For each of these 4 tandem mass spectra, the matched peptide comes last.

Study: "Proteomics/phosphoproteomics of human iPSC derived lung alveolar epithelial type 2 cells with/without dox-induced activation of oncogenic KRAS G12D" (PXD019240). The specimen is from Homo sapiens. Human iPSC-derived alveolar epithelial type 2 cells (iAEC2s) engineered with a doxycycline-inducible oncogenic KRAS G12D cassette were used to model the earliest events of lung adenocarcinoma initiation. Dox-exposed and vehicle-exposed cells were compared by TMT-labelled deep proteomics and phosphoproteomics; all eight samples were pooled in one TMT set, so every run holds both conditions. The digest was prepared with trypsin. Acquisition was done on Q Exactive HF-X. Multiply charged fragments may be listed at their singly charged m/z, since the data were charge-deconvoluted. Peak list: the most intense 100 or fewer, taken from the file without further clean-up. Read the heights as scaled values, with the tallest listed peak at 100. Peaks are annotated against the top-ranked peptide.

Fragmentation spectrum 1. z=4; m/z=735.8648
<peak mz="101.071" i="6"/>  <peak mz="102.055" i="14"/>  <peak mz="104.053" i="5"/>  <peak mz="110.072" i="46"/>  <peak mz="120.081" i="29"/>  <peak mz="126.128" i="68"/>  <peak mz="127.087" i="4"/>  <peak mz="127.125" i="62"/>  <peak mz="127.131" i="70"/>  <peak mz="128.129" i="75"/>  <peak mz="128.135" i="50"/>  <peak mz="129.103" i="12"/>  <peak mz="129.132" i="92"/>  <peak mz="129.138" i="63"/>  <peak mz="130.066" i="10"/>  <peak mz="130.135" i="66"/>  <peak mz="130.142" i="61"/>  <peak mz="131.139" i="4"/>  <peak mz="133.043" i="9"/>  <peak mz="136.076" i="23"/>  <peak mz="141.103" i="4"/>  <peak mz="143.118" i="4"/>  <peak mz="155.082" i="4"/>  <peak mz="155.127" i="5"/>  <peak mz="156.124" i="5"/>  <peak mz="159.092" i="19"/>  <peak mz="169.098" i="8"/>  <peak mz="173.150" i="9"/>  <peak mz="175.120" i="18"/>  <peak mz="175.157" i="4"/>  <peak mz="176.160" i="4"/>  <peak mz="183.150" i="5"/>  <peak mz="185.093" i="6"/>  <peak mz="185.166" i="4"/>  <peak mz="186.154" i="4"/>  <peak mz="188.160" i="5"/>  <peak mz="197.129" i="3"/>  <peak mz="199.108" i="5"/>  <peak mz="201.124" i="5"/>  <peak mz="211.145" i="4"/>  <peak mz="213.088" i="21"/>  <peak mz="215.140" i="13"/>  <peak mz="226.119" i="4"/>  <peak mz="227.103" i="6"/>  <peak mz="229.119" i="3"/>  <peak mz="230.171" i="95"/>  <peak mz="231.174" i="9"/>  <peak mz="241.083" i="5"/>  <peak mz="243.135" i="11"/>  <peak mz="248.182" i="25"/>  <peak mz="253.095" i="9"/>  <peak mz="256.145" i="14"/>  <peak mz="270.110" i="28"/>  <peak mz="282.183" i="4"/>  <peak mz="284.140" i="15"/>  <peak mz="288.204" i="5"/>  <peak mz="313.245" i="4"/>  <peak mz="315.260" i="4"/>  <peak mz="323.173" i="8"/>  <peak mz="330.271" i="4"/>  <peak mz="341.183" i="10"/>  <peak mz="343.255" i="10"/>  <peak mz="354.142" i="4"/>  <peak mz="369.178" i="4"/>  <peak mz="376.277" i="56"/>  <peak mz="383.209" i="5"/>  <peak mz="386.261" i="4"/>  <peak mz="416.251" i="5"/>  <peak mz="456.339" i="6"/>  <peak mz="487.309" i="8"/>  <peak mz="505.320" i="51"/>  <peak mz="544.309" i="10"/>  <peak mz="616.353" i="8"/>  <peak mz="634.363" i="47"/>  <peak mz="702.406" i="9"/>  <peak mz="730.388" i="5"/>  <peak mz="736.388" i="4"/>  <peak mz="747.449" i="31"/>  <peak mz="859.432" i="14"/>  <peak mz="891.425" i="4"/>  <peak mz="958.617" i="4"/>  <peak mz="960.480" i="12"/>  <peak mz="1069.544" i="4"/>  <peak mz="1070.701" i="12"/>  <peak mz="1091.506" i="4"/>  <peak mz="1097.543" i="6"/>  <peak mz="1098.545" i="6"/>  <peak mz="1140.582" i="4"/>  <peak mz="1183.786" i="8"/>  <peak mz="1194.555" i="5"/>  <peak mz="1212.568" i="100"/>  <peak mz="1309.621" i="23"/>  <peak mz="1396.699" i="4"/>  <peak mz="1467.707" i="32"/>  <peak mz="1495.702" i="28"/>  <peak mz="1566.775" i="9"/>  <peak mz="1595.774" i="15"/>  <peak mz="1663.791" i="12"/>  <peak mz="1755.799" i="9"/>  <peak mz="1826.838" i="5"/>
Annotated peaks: 376.277 -> y1+ +K[TMT6plex]; 505.320 -> y2+ +E; 634.363 -> y3+ +E; 747.449 -> y4+ +L; 416.251 -> b1+ +[TMT6plex]-W; 544.309 -> b2+ +Q; 730.388 -> b3+ +W; 859.432 -> b4+ +E; 960.480 -> b5+ +T; 1097.543 -> b6+ +H; 1212.568 -> b7+ +D; 1309.621 -> b8+ +P; 1495.702 -> b9+ +W; 487.309 -> y2-H2O+; 616.353 -> y3-H2O+; 1194.555 -> b7-H2O+; 1069.544 -> a6+; 1467.707 -> a9+; 141.103 -> int(AP-CO); 169.098 -> int(AP); 185.093 -> int(DP-CO); 213.088 -> int(DP); 215.140 -> int(LE-CO); 243.135 -> int(LE); 253.095 -> int(HD); 256.145 -> int(PW-CO); 270.110 -> int(PDG); 284.140 -> int(PW); 354.142 -> int(THD); 369.178 -> int(PDGV); 383.209 -> int(PWV); 101.071 -> immonium Q; 102.055 -> immonium E; 110.072 -> immonium H; 133.043 -> immonium C(cam); 159.092 -> immonium W; 230.171 -> cleaved tag; 126.128 -> reporter ion; 127.125 -> reporter ion; 127.131 -> reporter ion; 128.129 -> reporter ion; 128.135 -> reporter ion; 129.132 -> reporter ion; 129.138 -> reporter ion; 130.135 -> reporter ion; 130.142 -> reporter ion; 131.139 -> reporter ion; 231.174 -> cleaved tag iso1; 1098.545 -> b6+ iso1
Likeliest peptide: [TMT6plex]-WQWETHDPWVC[Carbamidomethyl]APDGVLEEK[TMT6plex] 99%
Elemental formula: C129[13C]8H196N30[15N]2O38S | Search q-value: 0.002 | From protein: N-sulphoglucosamine sulphohydrolase (SGSH, P51688) | Residues: 471-490 | Taxon: Homo sapiens | Neutral mass: 2939.430 Da

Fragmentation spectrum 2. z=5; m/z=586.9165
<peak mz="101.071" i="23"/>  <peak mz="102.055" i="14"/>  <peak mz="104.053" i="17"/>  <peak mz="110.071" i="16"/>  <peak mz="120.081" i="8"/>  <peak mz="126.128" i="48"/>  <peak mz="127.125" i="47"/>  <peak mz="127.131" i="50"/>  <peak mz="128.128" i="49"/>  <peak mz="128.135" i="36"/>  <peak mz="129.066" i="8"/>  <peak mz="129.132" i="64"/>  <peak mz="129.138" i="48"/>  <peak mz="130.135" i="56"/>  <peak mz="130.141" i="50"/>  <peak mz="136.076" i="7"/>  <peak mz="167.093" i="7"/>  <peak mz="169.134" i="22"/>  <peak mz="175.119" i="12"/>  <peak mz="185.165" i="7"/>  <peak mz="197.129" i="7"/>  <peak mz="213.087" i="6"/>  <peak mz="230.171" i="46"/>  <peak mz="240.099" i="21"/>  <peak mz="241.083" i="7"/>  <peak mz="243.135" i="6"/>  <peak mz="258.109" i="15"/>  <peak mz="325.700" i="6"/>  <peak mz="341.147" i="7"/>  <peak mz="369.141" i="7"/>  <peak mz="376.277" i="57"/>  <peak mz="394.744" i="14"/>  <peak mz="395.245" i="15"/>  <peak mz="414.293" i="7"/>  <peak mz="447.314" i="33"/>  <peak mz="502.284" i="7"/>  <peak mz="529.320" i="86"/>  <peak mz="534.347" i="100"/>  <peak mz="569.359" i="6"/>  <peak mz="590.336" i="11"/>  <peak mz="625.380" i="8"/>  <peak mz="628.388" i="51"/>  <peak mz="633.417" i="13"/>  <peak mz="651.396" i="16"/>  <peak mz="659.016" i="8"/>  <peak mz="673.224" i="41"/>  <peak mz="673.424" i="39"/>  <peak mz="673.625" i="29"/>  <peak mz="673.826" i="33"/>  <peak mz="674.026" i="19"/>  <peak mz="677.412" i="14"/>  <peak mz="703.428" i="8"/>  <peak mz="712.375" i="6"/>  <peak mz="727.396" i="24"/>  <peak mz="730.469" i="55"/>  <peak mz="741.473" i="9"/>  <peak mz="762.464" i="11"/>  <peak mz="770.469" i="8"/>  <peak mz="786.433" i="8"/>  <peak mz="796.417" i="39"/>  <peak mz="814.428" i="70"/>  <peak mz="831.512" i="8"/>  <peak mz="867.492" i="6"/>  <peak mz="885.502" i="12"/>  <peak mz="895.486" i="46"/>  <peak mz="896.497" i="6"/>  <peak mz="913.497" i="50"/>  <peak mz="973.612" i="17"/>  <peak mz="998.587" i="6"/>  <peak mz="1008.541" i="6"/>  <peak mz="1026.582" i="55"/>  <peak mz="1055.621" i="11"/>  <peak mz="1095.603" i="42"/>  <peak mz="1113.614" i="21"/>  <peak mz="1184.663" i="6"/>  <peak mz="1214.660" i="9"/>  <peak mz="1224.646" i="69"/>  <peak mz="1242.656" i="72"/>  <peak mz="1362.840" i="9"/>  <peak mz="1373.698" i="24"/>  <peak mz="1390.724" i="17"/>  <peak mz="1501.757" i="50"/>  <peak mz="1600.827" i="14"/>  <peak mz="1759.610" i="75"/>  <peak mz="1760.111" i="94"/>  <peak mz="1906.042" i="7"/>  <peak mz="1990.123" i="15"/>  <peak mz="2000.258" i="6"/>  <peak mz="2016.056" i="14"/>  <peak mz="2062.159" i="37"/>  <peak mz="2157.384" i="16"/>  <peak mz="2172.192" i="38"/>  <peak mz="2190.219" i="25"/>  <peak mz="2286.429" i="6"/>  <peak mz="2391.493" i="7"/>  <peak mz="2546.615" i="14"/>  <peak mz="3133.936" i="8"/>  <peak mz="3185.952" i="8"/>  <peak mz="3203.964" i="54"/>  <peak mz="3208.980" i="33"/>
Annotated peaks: 376.277 -> y1+ +K[TMT6plex]; 447.314 -> y2+ +A; 534.347 -> y3+ +S; 633.417 -> y4+ +V; 730.469 -> y5+ +P; 831.512 -> y6+ +T; 590.336 -> b4+; 727.396 -> b5+ +H; 814.428 -> b6+ +S; 913.497 -> b7+ +V; 1026.582 -> b8+ +L; 1113.614 -> b9+ +S; 1242.656 -> b10+ +E; 1373.698 -> b11+ +M; 1501.757 -> b12+ +Q; 1600.827 -> b13+ +V; 796.417 -> b6-H2O+; 895.486 -> b7-H2O+; 1095.603 -> b9-H2O+; 1224.646 -> b10-H2O+; 786.433 -> a6+; 885.502 -> a7+; 998.587 -> a8+; 1214.660 -> a10+; 169.134 -> int(PV-CO); 197.129 -> int(PV); 240.099 -> int(EQ-H2O); 243.135 -> int(IE); 258.109 -> int(EQ); 101.071 -> immonium Q; 102.055 -> immonium E; 104.053 -> immonium M; 110.071 -> immonium H; 230.171 -> cleaved tag; 126.128 -> reporter ion; 127.125 -> reporter ion; 127.131 -> reporter ion; 128.128 -> reporter ion; 128.135 -> reporter ion; 129.132 -> reporter ion; 129.138 -> reporter ion; 130.135 -> reporter ion; 130.141 -> reporter ion; 896.497 -> b7-H2O+ iso1
Likeliest peptide: [TMT6plex]-SSVSHSVLSEMQVIEQETPVSAK[TMT6plex] 99%
Elemental formula: C120[13C]8H214N30[15N]2O43S | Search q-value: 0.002 | From protein: ADP-ribosylation factor GTPase-activating protein 2 (ARFGAP2, Q8N6H7) | Residues: 314-336 | Taxon: Homo sapiens | Neutral mass: 2929.546 Da

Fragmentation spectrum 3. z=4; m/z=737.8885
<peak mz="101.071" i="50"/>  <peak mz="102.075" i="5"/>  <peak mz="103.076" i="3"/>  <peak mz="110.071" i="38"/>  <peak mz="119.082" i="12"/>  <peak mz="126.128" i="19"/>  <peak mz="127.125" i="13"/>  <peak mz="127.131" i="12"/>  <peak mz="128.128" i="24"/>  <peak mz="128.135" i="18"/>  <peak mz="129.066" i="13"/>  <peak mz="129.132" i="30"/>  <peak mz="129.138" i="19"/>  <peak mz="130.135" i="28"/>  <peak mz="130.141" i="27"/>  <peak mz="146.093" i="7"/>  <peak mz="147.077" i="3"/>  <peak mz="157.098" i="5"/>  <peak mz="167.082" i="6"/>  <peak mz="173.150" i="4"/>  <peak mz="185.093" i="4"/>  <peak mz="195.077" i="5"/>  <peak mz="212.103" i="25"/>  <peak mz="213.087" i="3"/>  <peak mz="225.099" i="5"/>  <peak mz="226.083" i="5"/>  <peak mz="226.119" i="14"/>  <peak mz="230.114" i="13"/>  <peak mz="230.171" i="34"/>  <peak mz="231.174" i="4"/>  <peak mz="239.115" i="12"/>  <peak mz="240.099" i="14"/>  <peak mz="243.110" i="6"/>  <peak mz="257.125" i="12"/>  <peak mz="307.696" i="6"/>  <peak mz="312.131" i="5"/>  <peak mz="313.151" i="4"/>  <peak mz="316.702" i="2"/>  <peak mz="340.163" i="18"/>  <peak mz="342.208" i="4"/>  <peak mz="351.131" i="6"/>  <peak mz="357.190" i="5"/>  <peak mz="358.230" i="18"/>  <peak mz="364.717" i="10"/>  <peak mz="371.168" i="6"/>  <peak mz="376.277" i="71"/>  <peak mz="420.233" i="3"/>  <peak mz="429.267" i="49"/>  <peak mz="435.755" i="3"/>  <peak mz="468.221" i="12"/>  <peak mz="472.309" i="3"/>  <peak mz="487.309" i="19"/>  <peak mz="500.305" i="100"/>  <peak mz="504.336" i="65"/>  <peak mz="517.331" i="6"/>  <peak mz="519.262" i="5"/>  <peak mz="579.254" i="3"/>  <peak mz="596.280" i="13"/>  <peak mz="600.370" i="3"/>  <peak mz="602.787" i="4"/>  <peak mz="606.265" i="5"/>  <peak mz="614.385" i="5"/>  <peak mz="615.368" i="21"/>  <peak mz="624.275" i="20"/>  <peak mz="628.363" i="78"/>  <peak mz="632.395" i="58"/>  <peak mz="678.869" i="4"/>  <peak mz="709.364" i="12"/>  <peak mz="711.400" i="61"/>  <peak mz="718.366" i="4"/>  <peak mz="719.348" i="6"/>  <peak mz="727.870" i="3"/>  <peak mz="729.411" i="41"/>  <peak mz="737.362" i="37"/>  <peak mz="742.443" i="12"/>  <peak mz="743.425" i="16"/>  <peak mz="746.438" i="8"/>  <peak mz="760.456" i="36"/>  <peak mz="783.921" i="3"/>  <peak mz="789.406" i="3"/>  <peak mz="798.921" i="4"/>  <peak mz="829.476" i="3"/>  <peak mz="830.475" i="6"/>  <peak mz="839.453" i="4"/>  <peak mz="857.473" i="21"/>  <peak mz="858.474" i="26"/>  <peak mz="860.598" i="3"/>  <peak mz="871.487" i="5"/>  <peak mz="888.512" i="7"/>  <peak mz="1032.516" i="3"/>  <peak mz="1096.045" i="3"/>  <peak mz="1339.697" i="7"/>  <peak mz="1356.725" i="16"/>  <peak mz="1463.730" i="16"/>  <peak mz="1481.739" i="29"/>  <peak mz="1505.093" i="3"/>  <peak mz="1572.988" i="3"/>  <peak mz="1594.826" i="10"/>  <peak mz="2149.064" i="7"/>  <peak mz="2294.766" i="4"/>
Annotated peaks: 376.277 -> y1+ +K[TMT6plex]; 504.336 -> y2+ +Q; 632.395 -> y3+ +Q; 316.702 -> y3++; 760.456 -> y4+ +Q; 888.512 -> y5+ +Q; 358.230 -> b1+ +[TMT6plex]-Q; 429.267 -> b2+ +A; 500.305 -> b3+ +A; 628.363 -> b4+ +Q; 729.411 -> b5+ +T; 857.473 -> b6+ +Q; 487.309 -> y2-NH3+; 614.385 -> y3-H2O+; 615.368 -> y3-NH3+; 742.443 -> y4-H2O+; 743.425 -> y4-NH3+; 871.487 -> y5-NH3+; 711.400 -> b5-H2O+; 839.453 -> b6-H2O+; 472.309 -> a3+; 600.370 -> a4+; 829.476 -> a6+; 157.098 -> int(PS-CO); 167.082 -> int(PS-H2O); 185.093 -> int(PS); 212.103 -> int(QT-H2O); 225.099 -> int(SH); 226.119 -> int(QP); 230.114 -> int(QT); 243.110 -> int(QN); 257.125 -> int(QQ); 312.131 -> int(SSH); 313.151 -> int(QPS); 340.163 -> int(PQN); 371.168 -> int(QNQ); 468.221 -> int(PQNQ); 596.280 -> int(PQNQQ); 624.275 -> int(PSQSSH); 101.071 -> immonium Q; 110.071 -> immonium H; 230.171 -> cleaved tag; 126.128 -> reporter ion; 127.125 -> reporter ion; 127.131 -> reporter ion; 128.128 -> reporter ion; 128.135 -> reporter ion; 129.132 -> reporter ion; 129.138 -> reporter ion; 130.135 -> reporter ion; 130.141 -> reporter ion; 102.075 -> immonium Q iso1; 231.174 -> cleaved tag iso1
Likeliest peptide: [TMT6plex]-QAAQTQPSQSSHLPQNQQQQQK[TMT6plex] 99%
Elemental formula: C117[13C]8H204N38[15N]2O42 | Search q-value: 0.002 | From protein: Methylcytosine dioxygenase TET2 (TET2, Q6N021) | Residues: 726-747 | Taxon: Homo sapiens | Neutral mass: 2947.525 Da

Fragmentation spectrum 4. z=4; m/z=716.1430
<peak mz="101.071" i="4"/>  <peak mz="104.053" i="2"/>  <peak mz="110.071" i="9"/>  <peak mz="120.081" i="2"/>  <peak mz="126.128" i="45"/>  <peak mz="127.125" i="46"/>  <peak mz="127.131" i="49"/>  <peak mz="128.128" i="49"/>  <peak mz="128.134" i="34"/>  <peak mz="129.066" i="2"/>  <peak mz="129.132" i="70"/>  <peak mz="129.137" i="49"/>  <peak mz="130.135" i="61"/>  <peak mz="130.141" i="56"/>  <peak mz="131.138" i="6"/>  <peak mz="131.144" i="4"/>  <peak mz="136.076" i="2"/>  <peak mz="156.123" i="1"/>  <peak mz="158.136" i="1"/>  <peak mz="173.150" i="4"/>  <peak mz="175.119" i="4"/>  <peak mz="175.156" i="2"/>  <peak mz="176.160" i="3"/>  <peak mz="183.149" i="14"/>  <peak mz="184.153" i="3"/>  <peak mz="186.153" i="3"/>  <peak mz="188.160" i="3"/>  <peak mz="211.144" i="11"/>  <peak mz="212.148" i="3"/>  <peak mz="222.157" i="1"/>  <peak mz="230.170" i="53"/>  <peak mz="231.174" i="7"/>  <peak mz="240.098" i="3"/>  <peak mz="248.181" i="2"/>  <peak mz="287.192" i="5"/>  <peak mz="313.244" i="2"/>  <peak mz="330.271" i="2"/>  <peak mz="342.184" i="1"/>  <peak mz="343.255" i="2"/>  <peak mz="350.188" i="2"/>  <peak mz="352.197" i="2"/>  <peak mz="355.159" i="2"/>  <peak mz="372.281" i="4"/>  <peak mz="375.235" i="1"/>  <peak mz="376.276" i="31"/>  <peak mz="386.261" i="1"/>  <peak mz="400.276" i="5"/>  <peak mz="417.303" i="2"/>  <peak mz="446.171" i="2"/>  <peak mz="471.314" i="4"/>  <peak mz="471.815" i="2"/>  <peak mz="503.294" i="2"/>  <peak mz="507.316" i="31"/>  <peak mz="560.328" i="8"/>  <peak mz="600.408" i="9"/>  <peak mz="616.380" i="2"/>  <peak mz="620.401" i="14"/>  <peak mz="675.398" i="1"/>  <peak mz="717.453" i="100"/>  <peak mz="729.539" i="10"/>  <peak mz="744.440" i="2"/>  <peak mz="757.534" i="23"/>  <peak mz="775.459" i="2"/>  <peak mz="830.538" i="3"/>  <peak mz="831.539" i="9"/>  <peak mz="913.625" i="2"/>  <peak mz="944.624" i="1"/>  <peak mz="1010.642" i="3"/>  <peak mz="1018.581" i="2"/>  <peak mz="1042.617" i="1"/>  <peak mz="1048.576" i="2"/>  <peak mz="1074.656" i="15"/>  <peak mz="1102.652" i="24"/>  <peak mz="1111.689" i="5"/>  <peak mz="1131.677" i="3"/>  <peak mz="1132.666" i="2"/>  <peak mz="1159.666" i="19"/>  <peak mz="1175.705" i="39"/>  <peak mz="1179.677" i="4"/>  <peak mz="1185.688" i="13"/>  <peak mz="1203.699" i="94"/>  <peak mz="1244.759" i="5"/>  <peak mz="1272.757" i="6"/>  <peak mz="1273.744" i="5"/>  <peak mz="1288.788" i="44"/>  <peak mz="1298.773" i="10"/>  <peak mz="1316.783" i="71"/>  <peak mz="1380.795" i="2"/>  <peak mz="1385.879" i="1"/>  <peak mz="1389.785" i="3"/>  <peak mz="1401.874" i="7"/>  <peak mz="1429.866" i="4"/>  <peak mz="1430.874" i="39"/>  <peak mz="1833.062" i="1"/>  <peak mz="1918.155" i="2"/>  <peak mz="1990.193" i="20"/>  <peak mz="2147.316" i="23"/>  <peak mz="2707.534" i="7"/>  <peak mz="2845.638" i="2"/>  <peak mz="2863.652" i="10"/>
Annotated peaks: 175.119 -> y1+ +R; 375.235 -> y3+ +SL; 503.294 -> y4+ +Q; 616.380 -> y5+ +L; 744.440 -> y6+ +Q; 343.255 -> b1+ +[TMT6plex]-L; 775.459 -> b5+; 1042.617 -> b8+ +PGI; 1179.677 -> b9+ +H; 101.071 -> immonium Q; 104.053 -> immonium M; 110.071 -> immonium H; 230.170 -> cleaved tag; 126.128 -> reporter ion; 127.125 -> reporter ion; 127.131 -> reporter ion; 128.128 -> reporter ion; 128.134 -> reporter ion; 129.132 -> reporter ion; 129.137 -> reporter ion; 130.135 -> reporter ion; 130.141 -> reporter ion; 131.138 -> reporter ion; 131.144 -> reporter ion; 231.174 -> cleaved tag iso1
Likeliest peptide: [TMT6plex]-LISTMPGIHLSPEQQQQQLQSLR 90%
Elemental formula: C121[13C]4H210N35[15N]O38S | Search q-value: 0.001 | From protein: Mediator of RNA polymerase II transcription subunit 9 (MED9, Q9NWA0) | Residues: 100-122 | Taxon: Homo sapiens | Neutral mass: 2860.543 Da